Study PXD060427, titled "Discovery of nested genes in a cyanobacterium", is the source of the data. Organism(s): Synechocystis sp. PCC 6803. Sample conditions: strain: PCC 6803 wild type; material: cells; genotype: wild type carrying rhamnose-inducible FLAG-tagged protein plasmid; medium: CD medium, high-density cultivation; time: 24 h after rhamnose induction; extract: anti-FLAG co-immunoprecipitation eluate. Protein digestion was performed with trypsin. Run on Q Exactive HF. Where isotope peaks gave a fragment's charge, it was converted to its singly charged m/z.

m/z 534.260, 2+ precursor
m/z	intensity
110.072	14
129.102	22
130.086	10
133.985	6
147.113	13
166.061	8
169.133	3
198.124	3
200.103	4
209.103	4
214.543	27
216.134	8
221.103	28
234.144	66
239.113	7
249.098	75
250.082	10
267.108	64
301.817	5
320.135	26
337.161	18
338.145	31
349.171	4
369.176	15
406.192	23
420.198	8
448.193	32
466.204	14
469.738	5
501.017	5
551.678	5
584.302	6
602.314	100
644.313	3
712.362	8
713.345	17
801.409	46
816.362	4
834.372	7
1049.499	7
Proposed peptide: EHAQPVGDSK - very strong
Elemental formula: C44H70N14O17; Theoretical neutral mass: 1066.5043 Da; Protein: Chaperonin GroEL 1 (groEL1, Q05972); Protein's organism: Synechocystis sp.; Residues whose order the peaks leave open: P5-V6
Fragment matches:
ion	m/z
y1 +K	147.11
y2 +S	234.14
y3 +D	349.17
y4 +G	406.19
y6 +PV	602.31
y8 +AQ	801.41
y9^2 +H	469.74
b2 +EH	267.11
b3 +A	338.15
b4 +Q	466.20
b8	834.37
y1-H2O	129.10
y1-NH3	130.09
y2-H2O	216.13
y6-H2O	584.30
y7-H2O	712.36
y7-NH3	713.35
b2-H2O	249.10
b3-H2O	320.14
b4-H2O	448.19
b6-H2O	644.31
b8-H2O	816.36
a2	239.11
internal AQ	200.10
internal HA	209.10
internal HAQ	337.16
internal PVGD	369.18
imm. H	110.07